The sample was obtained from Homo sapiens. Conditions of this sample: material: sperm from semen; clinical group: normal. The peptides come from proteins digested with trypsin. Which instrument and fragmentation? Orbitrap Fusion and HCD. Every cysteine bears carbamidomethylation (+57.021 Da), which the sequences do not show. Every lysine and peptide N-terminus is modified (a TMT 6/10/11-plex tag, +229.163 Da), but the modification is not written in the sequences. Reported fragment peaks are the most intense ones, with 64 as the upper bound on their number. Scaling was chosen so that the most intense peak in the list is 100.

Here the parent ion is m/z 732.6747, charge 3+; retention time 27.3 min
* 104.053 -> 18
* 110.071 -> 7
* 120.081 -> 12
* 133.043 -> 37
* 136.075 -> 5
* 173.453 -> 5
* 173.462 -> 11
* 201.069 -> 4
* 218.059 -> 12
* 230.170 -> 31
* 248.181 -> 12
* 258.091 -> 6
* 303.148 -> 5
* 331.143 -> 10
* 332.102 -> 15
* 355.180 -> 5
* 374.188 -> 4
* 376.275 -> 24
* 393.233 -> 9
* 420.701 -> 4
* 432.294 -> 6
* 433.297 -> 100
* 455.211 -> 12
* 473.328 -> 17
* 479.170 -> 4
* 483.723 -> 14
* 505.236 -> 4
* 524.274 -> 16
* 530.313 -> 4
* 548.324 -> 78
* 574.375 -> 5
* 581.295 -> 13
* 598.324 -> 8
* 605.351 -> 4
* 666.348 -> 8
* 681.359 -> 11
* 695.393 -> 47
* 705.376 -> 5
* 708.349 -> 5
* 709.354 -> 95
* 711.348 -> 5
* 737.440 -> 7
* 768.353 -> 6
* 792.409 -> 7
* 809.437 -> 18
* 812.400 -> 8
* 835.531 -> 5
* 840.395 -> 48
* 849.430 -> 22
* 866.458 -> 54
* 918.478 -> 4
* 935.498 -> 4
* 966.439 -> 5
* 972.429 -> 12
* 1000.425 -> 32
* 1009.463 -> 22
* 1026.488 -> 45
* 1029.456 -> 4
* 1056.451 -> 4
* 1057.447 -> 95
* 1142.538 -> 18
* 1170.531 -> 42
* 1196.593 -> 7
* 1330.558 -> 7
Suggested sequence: YMGQMCGLCGNFDGK
Estimated probability: 99%
Next best: none in contention
Mods: only the fixed ones; Calculated mass: 2195.0038 Da; Mass error: -0.7 ppm; Backbone bonds with an ion: 14 of 14; From protein: Mucin-6 (MUC6, Q6W4X9); Stretches of unproven order: none
What each peak is:
104.053	immonium M
120.081	immonium F
133.043	immonium C(cam)
136.075	immonium Y
218.059	internal CG
230.170	whole tag
331.143	internal CGL
332.102	internal CGN
376.275	y1
393.233	b1
433.297	y2
479.170	internal CGNF
505.236	y7-NH3++
524.274	b2
530.313	y3-H2O
548.324	y3
581.295	b3
681.359	a4
695.393	y4
709.354	b4
792.409	y5-NH3
809.437	y5
812.400	a5
840.395	b5
849.430	y6-NH3
866.458	y6
972.429	a6
1000.425	b6
1009.463	y7-NH3
1026.488	y7
1029.456	a7
1057.447	b7
1142.538	a8
1170.531	b8
1196.593	y9
1330.558	b9